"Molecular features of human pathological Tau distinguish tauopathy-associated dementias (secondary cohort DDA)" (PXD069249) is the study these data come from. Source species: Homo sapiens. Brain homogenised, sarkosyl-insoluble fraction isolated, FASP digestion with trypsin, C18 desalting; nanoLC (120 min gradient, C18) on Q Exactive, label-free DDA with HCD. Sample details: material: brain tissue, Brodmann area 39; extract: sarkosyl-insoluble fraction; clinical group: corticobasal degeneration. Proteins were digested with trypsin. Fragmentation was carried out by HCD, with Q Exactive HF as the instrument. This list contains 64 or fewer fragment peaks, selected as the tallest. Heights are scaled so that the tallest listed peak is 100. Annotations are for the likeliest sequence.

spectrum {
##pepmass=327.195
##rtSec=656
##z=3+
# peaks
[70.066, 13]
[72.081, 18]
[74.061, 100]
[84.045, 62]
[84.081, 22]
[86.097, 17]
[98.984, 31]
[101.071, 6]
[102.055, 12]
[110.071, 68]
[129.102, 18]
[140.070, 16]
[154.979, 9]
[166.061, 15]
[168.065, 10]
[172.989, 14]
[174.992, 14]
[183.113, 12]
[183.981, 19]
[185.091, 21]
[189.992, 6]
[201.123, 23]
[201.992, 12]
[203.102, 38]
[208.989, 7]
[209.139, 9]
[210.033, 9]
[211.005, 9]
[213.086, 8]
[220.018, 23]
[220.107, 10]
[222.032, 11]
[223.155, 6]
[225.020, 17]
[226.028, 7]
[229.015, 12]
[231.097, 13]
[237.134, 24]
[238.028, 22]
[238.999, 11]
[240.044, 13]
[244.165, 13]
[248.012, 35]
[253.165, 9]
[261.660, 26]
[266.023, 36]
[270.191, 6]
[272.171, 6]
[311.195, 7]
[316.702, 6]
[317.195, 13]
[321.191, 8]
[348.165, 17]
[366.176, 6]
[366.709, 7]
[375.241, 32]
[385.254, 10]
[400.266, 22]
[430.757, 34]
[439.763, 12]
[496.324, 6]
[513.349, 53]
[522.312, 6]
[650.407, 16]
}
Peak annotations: 74.061 is y1++ | 110.071 is Imm-H | 84.045 is Imm-E-H2O | 513.349 is y4 | 203.102 is a2 | 430.757 is y7-H2O++ | 375.241 is y6++ | 237.134 is internal-VH | 400.266 is y3 | 84.081 is Imm-K-NH3 | 129.102 is y1-H2O | 72.081 is Imm-V | 348.165 is internal-EVH-H2O | 86.097 is Imm-L/I | 650.407 is y5 | 70.066 is Imm-P | 244.165 is y2 | 231.097 is b2 | 317.195 is y5-NH3++ | 439.763 is y7++ | 102.055 is Imm-E | 209.139 is internal-VH-CO | 321.191 is precursor-H2O+++ | 213.086 is b2-H2O | 270.191 is internal-IR | 366.176 is internal-EVH | 496.324 is y4-NH3
Best hit: TEVHIRPK [almost certain]
Calculated mass: 978.5611 Da | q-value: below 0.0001 | Protein: Cytosol aminopeptidase (LAP3, P28838) | Location: 230-237 | Observed mass: 978.563 Da